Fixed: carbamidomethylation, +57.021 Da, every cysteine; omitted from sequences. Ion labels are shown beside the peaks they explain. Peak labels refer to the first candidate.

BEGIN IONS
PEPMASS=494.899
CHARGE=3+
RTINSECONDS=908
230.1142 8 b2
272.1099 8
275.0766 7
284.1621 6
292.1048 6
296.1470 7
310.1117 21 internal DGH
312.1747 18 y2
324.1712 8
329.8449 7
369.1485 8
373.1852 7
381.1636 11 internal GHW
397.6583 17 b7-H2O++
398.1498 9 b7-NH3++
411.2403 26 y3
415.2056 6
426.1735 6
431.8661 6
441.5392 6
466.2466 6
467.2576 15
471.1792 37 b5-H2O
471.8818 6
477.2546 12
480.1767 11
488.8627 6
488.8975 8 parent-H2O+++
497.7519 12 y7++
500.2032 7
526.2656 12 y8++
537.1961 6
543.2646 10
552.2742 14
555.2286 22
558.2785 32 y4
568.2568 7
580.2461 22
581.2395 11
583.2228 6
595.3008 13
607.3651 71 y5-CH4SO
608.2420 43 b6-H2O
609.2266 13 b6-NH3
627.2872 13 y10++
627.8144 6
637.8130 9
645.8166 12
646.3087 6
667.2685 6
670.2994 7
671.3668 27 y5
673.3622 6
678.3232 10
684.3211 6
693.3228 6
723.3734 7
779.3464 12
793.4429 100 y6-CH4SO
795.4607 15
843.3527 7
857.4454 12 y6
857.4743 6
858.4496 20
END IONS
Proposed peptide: QTSDGHWLM[+15.9949]VHR (99%)
Mods: oxidation on M9
Formula: C63H95N21O19S
Calculated mass: 1481.6834 Da
Share of listed intensity explained: 55%
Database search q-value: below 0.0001
Source protein: Copine-3 (Cpne3, Q8BT60)
Organism: Mus musculus
Precursor neutral mass: 1481.675 Da
Residues the ladder does not order: Q1-T2, S3-D4, H11-R12

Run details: This sample is of Mus musculus origin. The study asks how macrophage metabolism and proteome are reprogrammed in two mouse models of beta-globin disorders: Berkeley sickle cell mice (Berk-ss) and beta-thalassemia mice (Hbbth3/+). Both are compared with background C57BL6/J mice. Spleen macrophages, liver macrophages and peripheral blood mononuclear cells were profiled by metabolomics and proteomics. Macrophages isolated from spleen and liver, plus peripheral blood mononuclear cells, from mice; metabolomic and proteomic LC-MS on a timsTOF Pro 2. Recorded for this sample: material: spleen macrophages; health: beta-thalassemia; genotype: Hbbth3/+ (heterozygous beta1/beta2 globin deletion). The proteins underwent trypsin digestion. Measurements were performed with timsTOF Pro 2 as the instrument.